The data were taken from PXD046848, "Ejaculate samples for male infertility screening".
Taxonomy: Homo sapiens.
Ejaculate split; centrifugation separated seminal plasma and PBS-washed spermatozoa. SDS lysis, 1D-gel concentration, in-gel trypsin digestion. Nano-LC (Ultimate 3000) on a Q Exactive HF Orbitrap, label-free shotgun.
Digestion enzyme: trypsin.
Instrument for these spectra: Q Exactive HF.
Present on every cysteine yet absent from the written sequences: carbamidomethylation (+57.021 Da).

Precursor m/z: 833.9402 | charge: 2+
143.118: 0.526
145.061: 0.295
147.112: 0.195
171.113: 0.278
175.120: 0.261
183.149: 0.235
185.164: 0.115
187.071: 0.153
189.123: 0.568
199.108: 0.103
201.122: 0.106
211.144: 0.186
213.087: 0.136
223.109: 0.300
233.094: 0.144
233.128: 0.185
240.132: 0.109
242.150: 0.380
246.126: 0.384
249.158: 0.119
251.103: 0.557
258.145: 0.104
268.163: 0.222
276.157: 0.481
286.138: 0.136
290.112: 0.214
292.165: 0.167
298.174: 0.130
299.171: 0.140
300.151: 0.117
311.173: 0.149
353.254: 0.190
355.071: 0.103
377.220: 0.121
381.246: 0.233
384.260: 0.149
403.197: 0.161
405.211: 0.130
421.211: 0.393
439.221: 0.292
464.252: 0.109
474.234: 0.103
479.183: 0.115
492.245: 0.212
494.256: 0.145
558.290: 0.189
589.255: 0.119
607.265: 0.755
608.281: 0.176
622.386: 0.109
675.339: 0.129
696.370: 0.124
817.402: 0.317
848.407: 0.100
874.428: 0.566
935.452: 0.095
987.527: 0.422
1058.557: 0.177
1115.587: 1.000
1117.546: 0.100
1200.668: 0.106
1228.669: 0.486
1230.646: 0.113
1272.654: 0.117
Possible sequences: {"KYEADPIGIAGLYSGI": 0.99}
Chemical formula: C77H119N17O24
Error: +2.7 ppm
Explained intensity: 67%
Backbone bonds with an ion: 12 of 15
Protein match: Probable inactive ribonuclease-like protein 13 (RNASE13, Q5GAN3)
Taxon: Homo sapiens
Neutral mass: 1665.866 Da
Ion assignments:
mz,ion
145.061,int SG
171.113,y2-H2O
183.149,int PI-CO
187.071,int AD
189.123,y2
211.144,int PI
213.087,int DP
223.109,int YS-CO
233.094,int YS-H2O
242.150,int GIA
251.103,int YS
258.145,y3-H2O
276.157,y3
292.165,b2
299.171,int GIAG
403.197,b3-H2O
405.211,int AGLY
421.211,b3
439.221,y4
464.252,a4
474.234,b4-H2O
492.245,b4
494.256,b9++
558.290,b11++
589.255,b5-H2O
607.265,b5
696.370,b13++
817.402,b7
874.428,b8
987.527,b9
1058.557,b10
1115.587,b11
1200.668,a12
1228.669,b12